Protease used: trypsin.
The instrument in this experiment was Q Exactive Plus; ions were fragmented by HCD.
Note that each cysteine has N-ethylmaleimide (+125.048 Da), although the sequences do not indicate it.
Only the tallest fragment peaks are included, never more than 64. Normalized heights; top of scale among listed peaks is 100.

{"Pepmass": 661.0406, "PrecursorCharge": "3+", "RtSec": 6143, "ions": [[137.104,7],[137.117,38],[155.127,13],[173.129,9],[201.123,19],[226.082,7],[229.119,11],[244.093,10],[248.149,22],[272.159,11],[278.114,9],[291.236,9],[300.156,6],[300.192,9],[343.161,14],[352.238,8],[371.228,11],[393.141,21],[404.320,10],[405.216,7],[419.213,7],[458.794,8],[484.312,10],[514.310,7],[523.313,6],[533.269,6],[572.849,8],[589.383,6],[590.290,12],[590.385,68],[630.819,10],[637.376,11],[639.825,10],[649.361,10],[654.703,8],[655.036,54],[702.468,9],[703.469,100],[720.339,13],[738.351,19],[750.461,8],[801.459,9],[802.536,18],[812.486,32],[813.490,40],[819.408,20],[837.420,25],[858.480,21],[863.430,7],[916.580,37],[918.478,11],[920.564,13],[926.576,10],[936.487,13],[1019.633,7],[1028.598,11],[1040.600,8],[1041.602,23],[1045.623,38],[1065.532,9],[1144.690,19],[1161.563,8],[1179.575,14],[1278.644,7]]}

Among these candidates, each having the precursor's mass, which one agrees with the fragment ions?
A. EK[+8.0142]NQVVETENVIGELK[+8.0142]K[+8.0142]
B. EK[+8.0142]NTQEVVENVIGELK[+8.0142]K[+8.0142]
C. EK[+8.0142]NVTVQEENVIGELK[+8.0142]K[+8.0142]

Answer: B
b and y ions matched: 20 for A, 25 for B and 20 for C.

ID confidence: confident
Peaks accounted for: y1 +K[+8.0142] 155.127, y2 +K[+8.0142] 291.236, y3 +L 404.320, y5 +GE 590.385, y6 +I 703.469, y6²⁺ 352.238, y7 +V 802.536, y8 +N 916.580, y8²⁺ 458.794, y9 +E 1045.623, y9²⁺ 523.313, y10 +V 1144.690, y10²⁺ 572.849, y14²⁺ 801.459, y15²⁺ +N 858.480, b6 738.351, b7 +V 837.420, b7²⁺ 419.213, b8 +V 936.487, b9 +E 1065.532, b9²⁺ 533.269, b10 +N 1179.575, b10²⁺ 590.290, b11 +V 1278.644, b11²⁺ 639.825, y1-H2O 137.117, y9-NH3 1028.598, y9-H2O²⁺ 514.310, b2-H2O 248.149, b6-H2O 720.339, b7-H2O 819.408, b8-H2O 918.478, b10-H2O 1161.563, b11-H2O²⁺ 630.819, parent-H2O³⁺ 655.036, int EV-CO 201.123, int EN-H2O 226.082, int EV 229.119, int EN 244.093, int IGE 300.156, int VEN 343.161